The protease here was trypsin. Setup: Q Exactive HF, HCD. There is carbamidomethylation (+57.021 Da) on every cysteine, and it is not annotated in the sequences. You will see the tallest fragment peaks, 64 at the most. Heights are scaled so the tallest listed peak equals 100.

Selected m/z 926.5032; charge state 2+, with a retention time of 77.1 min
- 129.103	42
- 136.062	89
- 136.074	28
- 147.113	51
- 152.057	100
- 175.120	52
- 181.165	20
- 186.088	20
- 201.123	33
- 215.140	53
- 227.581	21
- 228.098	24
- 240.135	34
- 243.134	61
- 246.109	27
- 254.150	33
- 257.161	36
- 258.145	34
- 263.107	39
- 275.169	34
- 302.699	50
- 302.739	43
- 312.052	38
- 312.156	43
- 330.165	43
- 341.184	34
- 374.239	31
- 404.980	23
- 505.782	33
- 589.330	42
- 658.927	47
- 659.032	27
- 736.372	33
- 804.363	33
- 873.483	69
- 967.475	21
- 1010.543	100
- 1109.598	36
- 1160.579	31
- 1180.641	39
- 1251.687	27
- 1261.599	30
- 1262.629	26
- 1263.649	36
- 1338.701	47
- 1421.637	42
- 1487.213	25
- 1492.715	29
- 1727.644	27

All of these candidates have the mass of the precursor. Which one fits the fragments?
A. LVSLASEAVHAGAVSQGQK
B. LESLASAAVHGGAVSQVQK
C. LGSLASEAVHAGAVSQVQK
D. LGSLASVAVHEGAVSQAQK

LESLASAAVHGGAVSQVQK (B).

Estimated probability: 99%
Interpreted peaks: y1-18 129.103 | y1 147.113 | int GGA 186.088 | int SL 201.123 | a2 215.140 | b2 243.134 | y2-18 257.161 | y2-17 258.145 | y2 275.169 | b3-18 312.156 | b3 330.165 | y3 374.239 | y10^2+ 505.782 | y5 589.330 | y9 873.483 | y10 1010.543 | y11 1109.598 | y12 1180.641 | y13 1251.687 | b14 1263.649 | y14 1338.701